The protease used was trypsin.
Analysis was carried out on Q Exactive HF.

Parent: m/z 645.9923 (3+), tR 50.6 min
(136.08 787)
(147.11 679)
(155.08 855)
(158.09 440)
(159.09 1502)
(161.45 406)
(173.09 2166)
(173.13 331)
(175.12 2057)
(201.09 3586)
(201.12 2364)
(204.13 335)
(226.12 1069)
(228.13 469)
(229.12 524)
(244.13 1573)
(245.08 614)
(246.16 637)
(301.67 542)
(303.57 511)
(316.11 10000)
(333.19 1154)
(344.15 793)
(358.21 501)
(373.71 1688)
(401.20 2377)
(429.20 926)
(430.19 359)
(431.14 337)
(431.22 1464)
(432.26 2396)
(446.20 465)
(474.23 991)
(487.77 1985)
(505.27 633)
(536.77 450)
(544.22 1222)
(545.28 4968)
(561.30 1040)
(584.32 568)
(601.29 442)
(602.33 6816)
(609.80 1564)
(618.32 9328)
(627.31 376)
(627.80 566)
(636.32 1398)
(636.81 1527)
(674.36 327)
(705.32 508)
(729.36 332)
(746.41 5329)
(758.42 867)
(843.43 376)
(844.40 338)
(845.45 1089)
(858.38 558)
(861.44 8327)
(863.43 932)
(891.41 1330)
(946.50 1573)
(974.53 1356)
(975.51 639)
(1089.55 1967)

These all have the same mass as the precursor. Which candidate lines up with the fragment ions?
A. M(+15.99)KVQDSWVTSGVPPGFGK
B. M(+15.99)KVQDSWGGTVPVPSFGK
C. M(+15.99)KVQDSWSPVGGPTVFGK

Selected: A, M(+15.99)KVQDSWVTSGVPPGFGK. b and y ions that find a matching peak: 11 for A, 5 for B and 5 for C.

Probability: 0.99
Fragment assignments:
147.11	y1
159.09	imm W
204.13	y2
301.67	y6++
446.20	b7++
505.27	y5
602.33	y6
705.32	b6
758.42	y8
845.45	y9
891.41	b7
946.50	y10